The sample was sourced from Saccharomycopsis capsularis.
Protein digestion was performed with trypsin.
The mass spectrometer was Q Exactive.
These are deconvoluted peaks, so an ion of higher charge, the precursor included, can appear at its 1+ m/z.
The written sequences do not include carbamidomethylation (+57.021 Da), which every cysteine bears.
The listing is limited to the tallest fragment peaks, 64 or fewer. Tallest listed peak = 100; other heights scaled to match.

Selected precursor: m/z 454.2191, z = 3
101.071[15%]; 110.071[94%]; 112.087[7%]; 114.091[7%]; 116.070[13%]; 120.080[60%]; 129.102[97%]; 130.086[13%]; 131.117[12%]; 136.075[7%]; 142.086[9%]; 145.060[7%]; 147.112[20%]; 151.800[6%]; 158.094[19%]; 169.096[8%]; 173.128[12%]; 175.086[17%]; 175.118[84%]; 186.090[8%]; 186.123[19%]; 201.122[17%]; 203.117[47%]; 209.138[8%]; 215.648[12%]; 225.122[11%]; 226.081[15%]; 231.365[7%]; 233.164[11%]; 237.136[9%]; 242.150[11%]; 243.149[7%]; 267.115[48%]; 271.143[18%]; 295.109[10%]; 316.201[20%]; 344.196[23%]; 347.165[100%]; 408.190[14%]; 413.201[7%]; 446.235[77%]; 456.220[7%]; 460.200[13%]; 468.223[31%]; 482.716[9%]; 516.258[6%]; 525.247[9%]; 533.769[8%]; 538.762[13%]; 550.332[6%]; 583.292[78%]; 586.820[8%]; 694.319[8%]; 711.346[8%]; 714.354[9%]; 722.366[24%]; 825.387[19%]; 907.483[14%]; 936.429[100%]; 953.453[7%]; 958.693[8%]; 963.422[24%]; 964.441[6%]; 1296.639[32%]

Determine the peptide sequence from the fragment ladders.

The precursor sits at m/z 454.2191 with charge 3+, so the neutral mass is 1359.635 Da.

y ladder (C-terminus first), start = water + proton (19.018):
y1 175.118: +156.100 = R
y3 347.165: +172.047 = a gap that may be D + G (this step gives no order)
y4 446.235: +99.070 = V
y5 583.292: +137.057 = H
y6 711.346: +128.054 = Q
y7 825.387: +114.041 = N
y8 953.453: +128.066 = Q
Gap from the last y ion to MH+: 407.19 = a stretch of undetermined residues

b series, N-terminal end first, starting from the mass of a proton (1.007):
b2 295.109: +294.102 = a gap that may be F + M(+15.99), or M + Y (this step gives no order)
b3 408.190: +113.081 = L/I

Combined: [gap 294.102]LQNQHV[gap 172.047]R. These steps give only the mass of each gap. I and L are not distinguished.

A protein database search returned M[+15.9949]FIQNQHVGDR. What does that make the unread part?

294.102 = M[+15.9949]F (calculated 294.104)
172.047 = GD (calculated 172.048)
Total: 1359.635 Da calculated, 1359.635 Da from the precursor.

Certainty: confident
Interpreted peaks: y1 (175.118) | y3 (347.165) | y4 (446.235) | y5 (583.292) | y6 (711.346) | y7 (825.387) | y7++ (413.201) | y8 (953.453) | y9++ (533.769) | b2 (295.109) | b3 (408.190) | y1-NH3 (158.094) | y6-NH3 (694.319) | y8-NH3 (936.429) | y8-H2O++ (468.223) | y9-NH3++ (525.247) | b3-CH4SO (344.196) | b6-CH4SO (714.354) | a2 (267.115) | int(IQ) (242.150) | imm. Q (101.071) | imm. H (110.071) | imm. R-NH3 (112.087) | imm. F (120.080)